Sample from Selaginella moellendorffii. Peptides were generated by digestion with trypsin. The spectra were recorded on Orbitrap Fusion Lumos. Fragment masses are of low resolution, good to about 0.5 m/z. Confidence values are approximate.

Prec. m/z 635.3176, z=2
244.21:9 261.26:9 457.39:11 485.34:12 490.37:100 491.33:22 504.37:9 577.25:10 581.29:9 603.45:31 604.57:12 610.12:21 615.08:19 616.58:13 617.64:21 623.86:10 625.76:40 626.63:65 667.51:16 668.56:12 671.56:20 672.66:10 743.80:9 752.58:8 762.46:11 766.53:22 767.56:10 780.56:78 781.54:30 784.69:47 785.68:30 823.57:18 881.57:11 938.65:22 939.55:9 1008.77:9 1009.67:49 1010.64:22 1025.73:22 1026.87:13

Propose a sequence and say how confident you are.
{"LFAGDYIPAM(+15.99)R": 0.99}

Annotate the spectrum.
261.26 (b2) | 490.37 (y4) | 491.33 (y4 isotope) | 504.37 (b5) | 603.45 (y5) | 604.57 (y5 isotope) | 626.63 (parent-H2O++) | 667.51 (b6) | 752.58 (a7) | 762.46 (b7-H2O) | 766.53 (y6) | 767.56 (y6 isotope) | 780.56 (b7) | 781.54 (b7 isotope) | 881.57 (y7) | 938.65 (y8) | 939.55 (y8 isotope) | 1009.67 (y9) | 1010.64 (y9 isotope)

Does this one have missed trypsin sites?
Missed cleavages: none.